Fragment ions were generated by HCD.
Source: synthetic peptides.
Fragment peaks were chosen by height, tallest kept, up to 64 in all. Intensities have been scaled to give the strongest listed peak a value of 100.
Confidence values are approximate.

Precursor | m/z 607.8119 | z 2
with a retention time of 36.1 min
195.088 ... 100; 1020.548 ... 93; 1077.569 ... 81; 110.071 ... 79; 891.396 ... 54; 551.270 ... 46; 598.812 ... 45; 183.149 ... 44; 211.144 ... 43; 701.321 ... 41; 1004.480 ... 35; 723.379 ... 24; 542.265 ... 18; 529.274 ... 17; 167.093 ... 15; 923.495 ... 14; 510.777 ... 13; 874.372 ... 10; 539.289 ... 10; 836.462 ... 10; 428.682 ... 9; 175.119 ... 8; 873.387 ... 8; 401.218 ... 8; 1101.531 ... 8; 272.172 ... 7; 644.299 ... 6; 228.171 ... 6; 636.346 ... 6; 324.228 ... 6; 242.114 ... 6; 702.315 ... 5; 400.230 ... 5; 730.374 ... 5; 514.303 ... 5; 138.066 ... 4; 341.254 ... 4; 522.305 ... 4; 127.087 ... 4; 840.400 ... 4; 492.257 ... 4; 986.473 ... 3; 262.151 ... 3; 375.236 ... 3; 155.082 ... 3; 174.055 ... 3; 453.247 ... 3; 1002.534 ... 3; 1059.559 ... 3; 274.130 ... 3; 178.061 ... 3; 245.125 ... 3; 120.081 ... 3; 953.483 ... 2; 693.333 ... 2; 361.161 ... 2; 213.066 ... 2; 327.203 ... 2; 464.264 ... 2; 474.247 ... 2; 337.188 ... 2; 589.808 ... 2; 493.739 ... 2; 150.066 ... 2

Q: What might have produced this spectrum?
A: HGPSLSNFLSR - highly likely, 90%

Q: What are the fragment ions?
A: 175.119 (y1) | 262.151 (y2) | 375.236 (y3) | 522.305 (y4) | 636.346 (y5) | 723.379 (y6) | 836.462 (y7) | 923.495 (y8) | 1020.548 (y9) | 510.777 (y9(2+)) | 1077.569 (y10) | 539.289 (y10(2+)) | 195.088 (b2) | 492.257 (b5) | 693.333 (b7) | 840.400 (b8) | 953.483 (b9) | 245.125 (y2-NH3) | 453.247 (y8-H2O(2+)) | 1002.534 (y9-H2O) | 1059.559 (y10-H2O) | 274.130 (b3-H2O) | 361.161 (b4-H2O) | 474.247 (b5-H2O) | 167.093 (a2) | 464.264 (a5) | 598.812 (precursor-H2O(2+)) | 127.087 (GP-CO internal) | 155.082 (GP internal) | 242.114 (GPS internal) | 110.071 (imm H) | 120.081 (imm F)

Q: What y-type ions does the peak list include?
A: y1, y2, y3, y4, y5, y6, y7, y8, y9 and y10.

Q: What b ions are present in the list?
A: b2, b5, b7, b8 and b9.